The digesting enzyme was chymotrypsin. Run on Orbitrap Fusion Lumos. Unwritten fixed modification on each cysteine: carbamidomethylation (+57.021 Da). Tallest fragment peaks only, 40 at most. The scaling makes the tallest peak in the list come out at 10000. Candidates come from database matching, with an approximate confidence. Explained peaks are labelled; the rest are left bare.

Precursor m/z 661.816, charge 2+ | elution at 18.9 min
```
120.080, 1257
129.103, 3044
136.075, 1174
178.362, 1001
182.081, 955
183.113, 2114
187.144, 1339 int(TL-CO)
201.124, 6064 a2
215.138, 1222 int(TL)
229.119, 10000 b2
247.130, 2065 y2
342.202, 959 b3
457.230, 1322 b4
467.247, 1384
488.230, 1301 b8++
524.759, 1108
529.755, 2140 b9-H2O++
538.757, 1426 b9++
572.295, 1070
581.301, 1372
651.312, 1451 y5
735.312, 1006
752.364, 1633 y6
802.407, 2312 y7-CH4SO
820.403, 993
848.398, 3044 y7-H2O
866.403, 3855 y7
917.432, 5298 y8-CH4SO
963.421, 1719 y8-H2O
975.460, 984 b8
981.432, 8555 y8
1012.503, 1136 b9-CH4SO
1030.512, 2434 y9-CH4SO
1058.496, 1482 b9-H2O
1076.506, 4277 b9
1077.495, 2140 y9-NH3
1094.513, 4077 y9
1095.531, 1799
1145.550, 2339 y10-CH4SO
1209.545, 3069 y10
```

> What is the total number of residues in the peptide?
The peptide has 11 residues.

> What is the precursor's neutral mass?
Using (m/z − 1.00728) × 2, the mass is 1321.617 Da.

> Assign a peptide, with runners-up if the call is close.
LDIDNTRM(ox)TLD
Est. probability: 0.99
Also possible: none

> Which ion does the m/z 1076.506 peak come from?
m/z 1076.506 is b9: the first 9 residues (LDIDNTRMT), charge 1+.